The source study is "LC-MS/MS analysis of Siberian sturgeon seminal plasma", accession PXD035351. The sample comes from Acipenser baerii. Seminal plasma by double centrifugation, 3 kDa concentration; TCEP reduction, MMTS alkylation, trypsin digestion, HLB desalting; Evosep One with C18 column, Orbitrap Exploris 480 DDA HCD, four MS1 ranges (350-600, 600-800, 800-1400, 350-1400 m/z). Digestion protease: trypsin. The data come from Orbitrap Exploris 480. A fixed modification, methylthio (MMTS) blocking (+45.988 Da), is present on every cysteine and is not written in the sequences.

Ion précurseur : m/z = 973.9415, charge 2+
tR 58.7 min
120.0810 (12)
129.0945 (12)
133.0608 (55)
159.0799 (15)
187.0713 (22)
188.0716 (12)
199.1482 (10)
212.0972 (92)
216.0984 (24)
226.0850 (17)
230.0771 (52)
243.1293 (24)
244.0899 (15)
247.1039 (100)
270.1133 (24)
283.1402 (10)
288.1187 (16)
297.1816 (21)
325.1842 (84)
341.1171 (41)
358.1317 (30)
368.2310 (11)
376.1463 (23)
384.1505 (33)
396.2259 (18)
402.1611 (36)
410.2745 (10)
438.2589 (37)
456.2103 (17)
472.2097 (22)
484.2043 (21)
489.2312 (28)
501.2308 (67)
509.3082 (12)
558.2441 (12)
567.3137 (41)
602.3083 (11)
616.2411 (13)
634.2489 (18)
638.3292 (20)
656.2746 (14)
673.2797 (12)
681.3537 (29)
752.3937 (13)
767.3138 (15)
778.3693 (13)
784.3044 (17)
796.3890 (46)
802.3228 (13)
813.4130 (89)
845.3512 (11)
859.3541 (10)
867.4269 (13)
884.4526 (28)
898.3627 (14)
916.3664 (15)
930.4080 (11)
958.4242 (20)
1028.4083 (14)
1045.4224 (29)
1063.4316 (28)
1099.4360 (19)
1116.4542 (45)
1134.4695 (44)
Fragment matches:
  120.08 F immonium
  133.06 y1
  187.07 b2
  216.10 internal TN
  230.08 y2-NH3
  247.10 y2
  283.14 internal APN
  288.12 b3
  358.13 y3-H2O
  376.15 y3
  384.15 b4-H2O
  396.23 internal APNI
  402.16 b4
  484.20 b5-NH3
  489.23 y4
  501.23 b5
  567.31 internal PNILE
  673.28 b7
  681.35 internal PNILEN
  784.30 b8-H2O
  796.39 y7-NH3
  802.32 b8
  813.41 y7
  867.43 y8-NH3
  884.45 y8
  898.36 b10-H2O
  916.37 b10
  1045.42 b11-H2O
  1063.43 b11
  1116.45 b12-H2O
  1134.47 b12
Proposed peptide: DATNVGDEGGFAPNILENN
Estimated confidence: 0.99
Mods: none | Theoretical neutral mass: 1945.8654 Da | Mass error: +1.6 ppm | Bond coverage: 13 of 18 | Protein: phosphopyruvate hydratase (ENO3, A0AAD8CMU5) | Peptide ends: one end was not made by the enzyme